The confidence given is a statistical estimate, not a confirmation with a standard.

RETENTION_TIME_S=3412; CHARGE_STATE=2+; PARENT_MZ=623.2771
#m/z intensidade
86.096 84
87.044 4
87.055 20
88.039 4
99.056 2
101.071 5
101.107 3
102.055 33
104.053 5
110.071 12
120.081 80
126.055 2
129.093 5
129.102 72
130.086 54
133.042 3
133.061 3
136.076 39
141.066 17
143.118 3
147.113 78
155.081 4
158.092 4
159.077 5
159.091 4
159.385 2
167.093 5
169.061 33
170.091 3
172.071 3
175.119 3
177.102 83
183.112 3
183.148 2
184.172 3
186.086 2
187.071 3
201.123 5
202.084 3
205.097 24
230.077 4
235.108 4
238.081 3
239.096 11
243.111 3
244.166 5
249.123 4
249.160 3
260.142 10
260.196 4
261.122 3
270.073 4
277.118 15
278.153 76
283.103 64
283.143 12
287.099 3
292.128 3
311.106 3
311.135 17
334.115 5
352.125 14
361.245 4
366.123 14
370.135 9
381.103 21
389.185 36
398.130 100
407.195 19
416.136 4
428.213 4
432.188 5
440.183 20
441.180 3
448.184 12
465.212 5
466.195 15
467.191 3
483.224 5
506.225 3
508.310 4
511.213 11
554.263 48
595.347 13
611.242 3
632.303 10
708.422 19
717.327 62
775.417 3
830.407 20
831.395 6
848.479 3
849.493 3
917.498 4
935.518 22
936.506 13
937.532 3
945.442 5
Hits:
* EGNDLYFEMK, firm, 99%
Mods: none | Theoretical neutral mass: 1244.5383 Da | Precursor mass error: +1.0 ppm | Intensity explained: 67% | Backbone bonds with an ion: 8 of 9 | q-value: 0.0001 | From protein: ATP synthase subunit beta (atpD, P55988) | Protein positions: 191-200
Annotation: imm. L/I (86.096); imm. N (87.055); imm. D (88.039); imm. K (101.107); a1 (102.055); imm. M (104.053); imm. F (120.081); y1-H2O (129.102); y1-NH3 (130.086); imm. Y (136.076); y1 (147.113); a2 (159.077); b2-H2O (169.061); internal GN (172.071); b2 (187.071); internal ND (230.077); internal FE-CO (249.123); y2-H2O (260.142); internal FE (277.118); y2 (278.153); b3-H2O (283.103); internal GND (287.099); y3-H2O (389.185); b4-H2O (398.130); y3 (407.195); b4 (416.136); internal YFE (440.183); internal NDLY (506.225); b5-H2O (511.213); y4 (554.263); y5 (717.327); y6 (830.407); y7 (945.442)

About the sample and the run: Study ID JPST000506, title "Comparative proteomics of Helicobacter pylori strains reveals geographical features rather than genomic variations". Conditions of this sample: organism: Helicobacter pylori. Enzymatic digestion was performed using trypsin.